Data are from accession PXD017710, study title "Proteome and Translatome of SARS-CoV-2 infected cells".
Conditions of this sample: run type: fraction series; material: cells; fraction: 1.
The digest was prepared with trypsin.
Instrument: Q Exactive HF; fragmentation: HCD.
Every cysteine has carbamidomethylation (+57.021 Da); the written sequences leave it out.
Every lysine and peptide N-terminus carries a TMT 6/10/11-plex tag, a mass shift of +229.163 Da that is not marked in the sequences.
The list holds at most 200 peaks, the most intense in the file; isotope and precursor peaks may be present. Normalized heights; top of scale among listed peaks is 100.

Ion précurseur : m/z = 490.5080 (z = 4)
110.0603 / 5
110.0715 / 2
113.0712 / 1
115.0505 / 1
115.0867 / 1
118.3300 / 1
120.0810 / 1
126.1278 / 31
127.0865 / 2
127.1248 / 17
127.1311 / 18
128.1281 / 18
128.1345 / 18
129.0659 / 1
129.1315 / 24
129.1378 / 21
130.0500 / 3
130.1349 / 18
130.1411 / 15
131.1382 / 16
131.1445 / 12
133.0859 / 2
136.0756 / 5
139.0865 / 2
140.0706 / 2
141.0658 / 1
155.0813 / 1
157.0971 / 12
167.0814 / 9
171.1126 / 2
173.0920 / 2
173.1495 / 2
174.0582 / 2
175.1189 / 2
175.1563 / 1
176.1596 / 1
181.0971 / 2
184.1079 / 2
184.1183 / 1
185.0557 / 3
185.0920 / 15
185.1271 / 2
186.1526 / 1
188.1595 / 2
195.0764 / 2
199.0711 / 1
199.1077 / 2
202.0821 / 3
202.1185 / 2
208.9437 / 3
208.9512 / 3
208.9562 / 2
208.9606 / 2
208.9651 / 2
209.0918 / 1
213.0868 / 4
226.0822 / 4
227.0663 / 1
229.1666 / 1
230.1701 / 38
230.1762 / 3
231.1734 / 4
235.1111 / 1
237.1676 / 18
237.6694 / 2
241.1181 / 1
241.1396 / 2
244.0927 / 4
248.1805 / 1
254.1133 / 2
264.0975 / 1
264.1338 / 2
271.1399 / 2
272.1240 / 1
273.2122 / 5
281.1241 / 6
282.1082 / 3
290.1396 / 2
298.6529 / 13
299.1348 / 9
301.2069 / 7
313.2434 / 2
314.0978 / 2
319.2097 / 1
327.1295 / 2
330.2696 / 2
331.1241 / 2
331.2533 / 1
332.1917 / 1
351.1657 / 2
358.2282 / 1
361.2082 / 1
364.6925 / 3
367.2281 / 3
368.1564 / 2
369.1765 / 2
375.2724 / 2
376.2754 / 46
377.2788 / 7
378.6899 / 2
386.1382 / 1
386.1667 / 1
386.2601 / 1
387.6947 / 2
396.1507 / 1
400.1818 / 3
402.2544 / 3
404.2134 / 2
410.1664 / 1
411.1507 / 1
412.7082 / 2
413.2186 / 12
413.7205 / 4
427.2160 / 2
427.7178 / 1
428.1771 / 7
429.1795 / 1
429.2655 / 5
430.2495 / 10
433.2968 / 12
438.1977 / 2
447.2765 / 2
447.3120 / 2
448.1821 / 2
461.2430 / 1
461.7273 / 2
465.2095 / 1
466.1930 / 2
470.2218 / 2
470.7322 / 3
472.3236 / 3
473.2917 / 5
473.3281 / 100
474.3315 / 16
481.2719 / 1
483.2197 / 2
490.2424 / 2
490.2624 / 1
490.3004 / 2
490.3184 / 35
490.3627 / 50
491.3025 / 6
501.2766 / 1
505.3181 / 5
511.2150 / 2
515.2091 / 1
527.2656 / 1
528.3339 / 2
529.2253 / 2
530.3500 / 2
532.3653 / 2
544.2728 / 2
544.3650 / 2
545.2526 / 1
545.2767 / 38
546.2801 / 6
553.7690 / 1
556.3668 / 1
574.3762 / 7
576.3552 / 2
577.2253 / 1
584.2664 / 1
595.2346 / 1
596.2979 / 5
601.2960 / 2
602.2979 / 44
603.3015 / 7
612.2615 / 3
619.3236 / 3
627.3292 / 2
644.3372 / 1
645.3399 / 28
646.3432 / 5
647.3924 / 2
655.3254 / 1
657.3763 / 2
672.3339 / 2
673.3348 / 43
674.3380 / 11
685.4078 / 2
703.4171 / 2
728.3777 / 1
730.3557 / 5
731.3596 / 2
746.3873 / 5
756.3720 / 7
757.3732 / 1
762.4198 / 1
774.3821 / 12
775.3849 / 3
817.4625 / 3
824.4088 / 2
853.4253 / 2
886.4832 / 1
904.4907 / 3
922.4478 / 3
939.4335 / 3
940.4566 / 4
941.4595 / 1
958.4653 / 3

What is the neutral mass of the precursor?
The m/z less the proton mass (1.00728), all multiplied by 4, is 1958.003 Da.

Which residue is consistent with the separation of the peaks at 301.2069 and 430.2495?
A gap of 129.0426 fits glutamate (E), residue mass 129.0426.

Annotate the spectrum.
376.28 = y1, 473.33 = y2, 237.17 = y2²⁺, 574.38 = y3, 703.42 = y4, 817.46 = y5, 904.49 = y6, 501.28 = y7²⁺, 301.21 = b1, 430.25 = b2, 545.28 = b3, 602.30 = b4, 673.33 = b5, 774.38 = b6, 958.47 = b8, 556.37 = y3-H2O, 685.41 = y4-H2O, 886.48 = y6-H2O, 527.27 = b3-H2O, 655.33 = b5-H2O, 756.37 = b6-H2O, 853.43 = b7-H2O, 940.46 = b8-H2O, 273.21 = a1, 402.25 = a2, 645.34 = a5, 746.39 = a6, 129.07 = GA internal, 155.08 = AT-H2O internal, 157.10 = PS-CO internal, 167.08 = PS-H2O internal, 171.11 = TP-CO internal, 173.09 = AT internal, 181.10 = TP-H2O internal, 185.09 = PS internal, 199.11 = TP internal, 202.08 = SN internal, 226.08 = NE-H2O internal, 244.09 = NE internal, 254.11 = SPS-H2O internal, 272.12 = SPS internal, 281.12 = PSN-H2O internal, 299.13 = PSN internal, 331.12 = SNE internal, 369.18 = PSPS internal, 386.17 = SPSN internal, 428.18 = PSNE internal, 483.22 = PSPSN internal, 529.23 = PSNET internal, 612.26 = PSPSNE internal, 230.17 = intact tag, 126.13 = tag reporter, 127.12 = tag reporter, 127.13 = tag reporter, 128.13 = tag reporter, 128.13 = tag reporter, 129.13 = tag reporter, 129.14 = tag reporter, 130.13 = tag reporter, 130.14 = tag reporter, 131.14 = tag reporter, 131.14 = tag reporter, 231.17 = intact tag+i, 237.67 = y2²⁺+i, 377.28 = y1+i, 429.18 = PSNE internal+i, 474.33 = y2+i, 546.28 = b3+i, 603.30 = b4+i, 646.34 = a5+i, 674.34 = b5+i, 757.37 = b6-H2O+i, 775.38 = b6+i, 941.46 = b8-H2O+i

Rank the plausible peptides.
AEDGATPSPSNETPK
Assignment confidence: 99%
Further peaks fit a co-eluting peptide: HNDLDDVGK (3+, m/z 490.94): 433.30 = y2, 481.27 = b2, 532.37 = y3, 596.30 = b3, 647.39 = y4, 762.42 = y5, 824.41 = b5, 939.43 = b6